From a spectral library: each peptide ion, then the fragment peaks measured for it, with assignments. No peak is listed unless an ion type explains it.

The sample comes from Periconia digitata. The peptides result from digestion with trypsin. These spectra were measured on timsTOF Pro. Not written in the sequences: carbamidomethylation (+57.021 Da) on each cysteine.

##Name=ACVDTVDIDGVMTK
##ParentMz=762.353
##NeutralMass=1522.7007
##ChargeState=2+
878.423;1000 y8
1193.568;986 y11
977.492;584 y9
1292.640;527 y12
1078.540;436 y10
650.312;418 y6
1452.658;292 y13
547.213;276 b5
628.269;229 b6-H2O
535.286;154 y5
379.198;136 y3
446.165;134 b4
1175.557;123 y11-H2O
232.072;98 b2
331.140;87 b3
529.204;77 b5-H2O
1274.629;61 y12-H2O
989.423;54 b9
519.218;43 a5
874.385;41 b8
375.127;33 internal CVD
Probability: 0.99

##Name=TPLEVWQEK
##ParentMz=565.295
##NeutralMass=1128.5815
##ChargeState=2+
1129.581;1000 parent
818.402;497 y6
1028.537;486 y8
931.479;312 y7
689.358;213 y5
590.290;184 y4
800.388;86 y6-H2O
556.291;73 parent-H2O++
441.226;62 b4
543.252;58 internal EVWQ
983.465;52 b8
573.258;24 y4-NH3
540.302;22 b5
Probability: 0.99